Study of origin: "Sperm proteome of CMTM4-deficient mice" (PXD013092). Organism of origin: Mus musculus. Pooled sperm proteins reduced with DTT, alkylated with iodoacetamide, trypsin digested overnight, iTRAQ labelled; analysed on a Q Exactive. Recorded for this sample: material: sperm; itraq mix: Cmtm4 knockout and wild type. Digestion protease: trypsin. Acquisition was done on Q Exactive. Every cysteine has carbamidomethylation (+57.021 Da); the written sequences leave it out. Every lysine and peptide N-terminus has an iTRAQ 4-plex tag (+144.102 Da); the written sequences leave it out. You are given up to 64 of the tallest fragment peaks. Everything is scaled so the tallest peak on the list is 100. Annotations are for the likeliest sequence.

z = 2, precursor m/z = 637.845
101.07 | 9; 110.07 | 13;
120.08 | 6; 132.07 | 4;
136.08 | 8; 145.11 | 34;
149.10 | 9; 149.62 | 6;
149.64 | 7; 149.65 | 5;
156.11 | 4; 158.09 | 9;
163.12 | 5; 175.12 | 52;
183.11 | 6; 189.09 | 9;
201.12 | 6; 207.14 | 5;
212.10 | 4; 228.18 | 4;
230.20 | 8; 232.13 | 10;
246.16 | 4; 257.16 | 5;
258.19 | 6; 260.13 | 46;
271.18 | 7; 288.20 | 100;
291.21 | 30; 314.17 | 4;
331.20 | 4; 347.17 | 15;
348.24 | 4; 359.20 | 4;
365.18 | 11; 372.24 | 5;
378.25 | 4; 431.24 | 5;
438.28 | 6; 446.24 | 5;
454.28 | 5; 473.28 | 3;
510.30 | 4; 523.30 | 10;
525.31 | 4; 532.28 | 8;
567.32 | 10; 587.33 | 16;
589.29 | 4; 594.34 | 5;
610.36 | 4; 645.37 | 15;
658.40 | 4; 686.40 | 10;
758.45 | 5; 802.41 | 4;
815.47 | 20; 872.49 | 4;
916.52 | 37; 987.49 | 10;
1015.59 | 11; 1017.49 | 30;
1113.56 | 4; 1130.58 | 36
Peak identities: y2 (288.20); y1 (175.12); intact tag (145.11); y10 (1017.49); b5 (587.33); b9 (987.49); b6 (686.40); y1-NH3 (158.09); a1 (230.20); y2-NH3 (271.18); b1 (258.19); b3 (372.24); y5 (589.29); y7 (802.41); a6 (658.40); b4 (473.28)
Putative peptide: IGGTNVGEDIR
Probability: 99%
Share of listed intensity explained: 40%; Bond coverage: 7 of 10; Measured neutral mass: 1273.675 Da; Cleavage: one end was not made by the enzyme